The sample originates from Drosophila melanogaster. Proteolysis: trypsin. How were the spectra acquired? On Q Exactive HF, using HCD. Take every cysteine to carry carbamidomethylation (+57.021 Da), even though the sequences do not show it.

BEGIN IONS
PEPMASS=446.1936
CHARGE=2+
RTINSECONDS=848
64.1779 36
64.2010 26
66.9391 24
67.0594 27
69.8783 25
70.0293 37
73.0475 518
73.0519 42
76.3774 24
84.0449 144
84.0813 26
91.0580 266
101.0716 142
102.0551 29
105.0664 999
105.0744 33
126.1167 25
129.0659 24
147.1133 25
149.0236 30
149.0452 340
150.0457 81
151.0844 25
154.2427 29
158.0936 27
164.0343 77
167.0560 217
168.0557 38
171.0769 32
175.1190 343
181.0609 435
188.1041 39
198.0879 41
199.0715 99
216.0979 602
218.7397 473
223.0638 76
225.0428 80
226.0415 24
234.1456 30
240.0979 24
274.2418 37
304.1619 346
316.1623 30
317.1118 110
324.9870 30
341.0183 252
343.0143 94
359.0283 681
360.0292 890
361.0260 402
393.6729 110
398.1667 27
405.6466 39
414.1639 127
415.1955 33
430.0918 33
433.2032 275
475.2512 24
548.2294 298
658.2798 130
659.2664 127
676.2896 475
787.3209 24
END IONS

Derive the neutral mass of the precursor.
Mass (neutral) 890.373 Da, computed as (m/z − 1.00728) × 2.

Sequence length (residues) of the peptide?
Length: 7 residues.

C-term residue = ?
Residue: arginine (R).

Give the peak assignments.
{"175.1190": "y1+ +R", "304.1619": "y2+ +E", "433.2032": "y3+ +E", "548.2294": "y4+ +D", "676.2896": "y5+ +Q", "216.0979": "b2+ +SQ", "158.0936": "y1-NH3+", "415.1955": "y3-H2O+", "658.2798": "y5-H2O+", "659.2664": "y5-NH3+", "787.3209": "y6-NH3+", "393.6729": "y6-H2O++", "198.0879": "b2-H2O+", "199.0715": "b2-NH3+", "188.1041": "a2+", "316.1623": "a3+", "84.0449": "immonium E-H2O", "101.0716": "immonium Q", "102.0551": "immonium E"}

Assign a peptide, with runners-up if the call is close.
SQQDEER (99%)